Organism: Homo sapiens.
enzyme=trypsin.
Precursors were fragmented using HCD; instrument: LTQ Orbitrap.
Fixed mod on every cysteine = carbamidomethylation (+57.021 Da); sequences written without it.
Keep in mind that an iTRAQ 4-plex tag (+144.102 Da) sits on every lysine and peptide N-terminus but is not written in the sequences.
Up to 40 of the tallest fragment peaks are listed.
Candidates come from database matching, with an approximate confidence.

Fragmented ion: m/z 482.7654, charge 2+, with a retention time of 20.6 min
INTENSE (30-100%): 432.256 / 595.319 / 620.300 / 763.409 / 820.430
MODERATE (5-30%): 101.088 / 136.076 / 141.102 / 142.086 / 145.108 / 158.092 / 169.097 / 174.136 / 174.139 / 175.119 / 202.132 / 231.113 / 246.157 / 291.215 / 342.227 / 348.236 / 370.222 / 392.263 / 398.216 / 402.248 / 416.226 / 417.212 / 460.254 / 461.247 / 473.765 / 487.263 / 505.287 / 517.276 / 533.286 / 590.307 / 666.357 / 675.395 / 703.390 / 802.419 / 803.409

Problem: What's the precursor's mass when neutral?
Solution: 963.516 Da [(m/z − 1.00728) × 2].

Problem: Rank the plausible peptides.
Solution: GPAYGLSR (prob. 99%)

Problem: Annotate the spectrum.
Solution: imm(Y) 136.076, internal PA-CO 141.102, cleaved tag 145.108, y_1-NH3 158.092, internal PA 169.097, a_1 174.136, y_1 175.119, b_1 202.132, a_3 342.227, b_3 370.222, y_4 432.256, precursor-H2O^2+ 473.765, a_4 505.287, b_4 533.286, b_5 590.307, y_5 595.319, y_6 666.357, a_6 675.395, b_6 703.390, y_7 763.409

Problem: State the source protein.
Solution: Transgelin-2 (TAGLN2, P37802), residues 5 to 12.

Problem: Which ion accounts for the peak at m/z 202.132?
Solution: m/z 202.132 corresponds to b_1, i.e. the first residue (G), charge 1+.